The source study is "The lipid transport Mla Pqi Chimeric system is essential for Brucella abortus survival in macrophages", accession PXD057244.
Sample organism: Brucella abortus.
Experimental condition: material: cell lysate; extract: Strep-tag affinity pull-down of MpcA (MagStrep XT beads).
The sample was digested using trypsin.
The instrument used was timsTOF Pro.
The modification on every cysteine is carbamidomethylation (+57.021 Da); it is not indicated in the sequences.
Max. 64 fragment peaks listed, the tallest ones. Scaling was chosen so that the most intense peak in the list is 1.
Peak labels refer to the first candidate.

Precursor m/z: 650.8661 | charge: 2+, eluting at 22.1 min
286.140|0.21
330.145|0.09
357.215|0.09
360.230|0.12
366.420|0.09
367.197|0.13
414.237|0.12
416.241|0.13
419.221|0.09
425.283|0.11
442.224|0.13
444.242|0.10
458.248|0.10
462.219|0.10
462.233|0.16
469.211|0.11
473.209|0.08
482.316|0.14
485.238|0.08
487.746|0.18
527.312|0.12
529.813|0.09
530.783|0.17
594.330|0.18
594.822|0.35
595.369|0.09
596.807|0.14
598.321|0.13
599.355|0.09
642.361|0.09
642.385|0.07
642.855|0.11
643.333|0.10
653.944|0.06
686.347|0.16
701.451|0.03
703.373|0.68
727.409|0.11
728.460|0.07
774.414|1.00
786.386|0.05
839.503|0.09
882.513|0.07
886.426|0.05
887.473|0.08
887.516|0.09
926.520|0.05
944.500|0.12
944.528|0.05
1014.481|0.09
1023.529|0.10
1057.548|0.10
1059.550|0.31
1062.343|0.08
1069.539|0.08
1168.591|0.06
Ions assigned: 462.233 (y_4); 703.373 (y_6); 774.414 (y_7); 944.528 (y_9); 1059.550 (y_10); 594.330 (y_11(2+)); 357.215 (b_3); 414.237 (b_4); 839.503 (b_8); 686.347 (y_6-NH3); 642.361 (parent-NH3(2+)); 286.140 (internal DGI)
Best hit: LKDGIAQLSAER
Confidence in the match: almost certain
Runners-up: n/a
Error: +2.3 ppm
Species: Brucella abortus
Residues the ladder does not order: Q7-L8, S9-R12